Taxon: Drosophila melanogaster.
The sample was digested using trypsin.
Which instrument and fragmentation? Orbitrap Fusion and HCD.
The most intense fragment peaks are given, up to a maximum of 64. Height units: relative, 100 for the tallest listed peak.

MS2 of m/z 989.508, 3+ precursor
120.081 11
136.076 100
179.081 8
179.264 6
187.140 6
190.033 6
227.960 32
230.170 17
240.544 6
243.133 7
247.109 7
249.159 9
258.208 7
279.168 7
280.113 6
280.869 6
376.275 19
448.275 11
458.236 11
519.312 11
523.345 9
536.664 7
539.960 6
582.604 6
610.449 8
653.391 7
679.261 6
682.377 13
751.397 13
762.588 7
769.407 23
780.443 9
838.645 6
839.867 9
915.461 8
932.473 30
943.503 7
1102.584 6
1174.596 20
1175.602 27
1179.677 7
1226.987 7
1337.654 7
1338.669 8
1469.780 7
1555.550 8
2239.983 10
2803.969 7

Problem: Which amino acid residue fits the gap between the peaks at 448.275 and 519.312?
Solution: They sit 71.037 apart, and that matches alanine (A) (residue mass 71.037).

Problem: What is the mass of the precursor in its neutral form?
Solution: Take the m/z, subtract 1.00728, multiply what remains by 3, and you get 2965.502 Da.

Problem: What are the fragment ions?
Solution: 376.275 y1 | 523.345 y2 | 780.443 y4 | 943.503 y5 | 448.275 b2 | 519.312 b3 | 682.377 b4 | 769.407 b5 | 932.473 b6 | 1174.596 b8 | 1337.654 b9 | 751.397 b5-H2O | 243.133 internal LE | 120.081 immonium F | 136.076 immonium Y | 230.170 whole tag | 1175.602 b8 iso1

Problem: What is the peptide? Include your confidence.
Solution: [TMT6plex]-AFAYSYLEYLISNTSAYQEFK[TMT6plex]
Match probability: 0.99

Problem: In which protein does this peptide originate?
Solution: Ubiquitin thioesterase otubain-like (CG4968, Q9VL00), residues 79 to 99.

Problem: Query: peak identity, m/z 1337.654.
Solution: Ion: b9. m/z: 1337.654. Corresponds to the first 9 residues (AFAYSYLEY), charge 1+.

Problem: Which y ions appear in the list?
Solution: y1, y2, y4 and y5.

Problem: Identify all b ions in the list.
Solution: b2, b3, b4, b5, b6, b8 and b9.